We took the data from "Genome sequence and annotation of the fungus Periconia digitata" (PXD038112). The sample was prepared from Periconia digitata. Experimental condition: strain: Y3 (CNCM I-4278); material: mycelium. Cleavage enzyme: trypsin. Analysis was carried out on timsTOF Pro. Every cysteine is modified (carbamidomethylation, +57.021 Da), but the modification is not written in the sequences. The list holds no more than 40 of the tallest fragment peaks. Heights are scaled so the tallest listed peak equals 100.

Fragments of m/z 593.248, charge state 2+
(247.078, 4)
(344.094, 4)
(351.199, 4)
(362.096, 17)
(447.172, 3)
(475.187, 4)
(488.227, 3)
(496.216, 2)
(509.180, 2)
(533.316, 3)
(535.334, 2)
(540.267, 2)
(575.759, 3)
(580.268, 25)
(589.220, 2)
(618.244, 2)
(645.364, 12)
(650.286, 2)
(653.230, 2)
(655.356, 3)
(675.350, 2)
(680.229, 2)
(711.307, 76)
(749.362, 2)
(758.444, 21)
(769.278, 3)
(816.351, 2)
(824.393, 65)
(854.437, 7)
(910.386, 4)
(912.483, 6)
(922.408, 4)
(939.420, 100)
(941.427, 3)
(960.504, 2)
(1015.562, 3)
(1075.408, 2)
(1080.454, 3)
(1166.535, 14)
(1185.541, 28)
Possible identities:
#1 DMDIMNDGFK | 0.99
Calculated monoisotopic mass: 1184.4842 Da; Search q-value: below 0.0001; From protein: Phosphatidic acid phosphatase type 2/haloperoxidase domain-containing protein (PDIGIT_LOCUS947, A0A9W4U2D5); Protein positions: 179-188; Protein's organism: Periconia digitata; Order not fixed by the main ion series: D1-M2, N6-D7, G8-K10
Peak identities:
ion	m/z
b2	247.078
b3-H2O	344.094
y3	351.199
b3	362.096
b4	475.187
y5	580.268
y6	711.307
y7	824.393
y8-NH3	922.408
y8	939.420